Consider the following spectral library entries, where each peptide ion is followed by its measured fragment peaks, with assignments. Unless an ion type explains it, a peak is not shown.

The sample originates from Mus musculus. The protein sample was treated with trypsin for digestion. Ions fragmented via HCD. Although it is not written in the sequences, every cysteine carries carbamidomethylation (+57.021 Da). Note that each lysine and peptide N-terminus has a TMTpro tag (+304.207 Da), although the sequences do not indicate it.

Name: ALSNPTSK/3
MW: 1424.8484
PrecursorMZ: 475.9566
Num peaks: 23
171.113 23 int. PT-CO
181.097 7 int. PT-H2O
199.108 11 int. PT
202.082 3 int. SN
305.214 7 tag ion
348.256 4 a1
359.725 5 y4-H2O^2
368.730 21 y4^2
376.252 36 b1
451.320 38 y1
469.954 5 parent-H2O^3
489.336 35 b2
520.342 4 y2-H2O
538.352 93 y2
558.357 21 b3-H2O
576.368 31 b3
621.389 4 y3-H2O
639.400 37 y3
662.416 11 a4
672.400 13 b4-H2O
690.411 100 b4
718.442 8 y4-H2O
736.453 14 y4
Confidence in the match: 0.99

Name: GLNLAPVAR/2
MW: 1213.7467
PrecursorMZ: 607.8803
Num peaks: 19
158.092 8 y1-NH3
175.119 59 y1
229.130 12 y2-NH3
268.166 9 int. APV
362.236 10 b1
425.251 27 y4-NH3
442.277 21 y4
475.321 10 b2
513.315 12 y5
589.364 29 b3
598.874 15 parent-H2O^2
599.368 14 parent-NH3^2
626.399 8 y6
702.448 34 b4
740.442 15 y7
773.485 100 b5
853.527 12 y8
969.606 14 b7
1040.649 15 b8
Confidence in the match: 0.99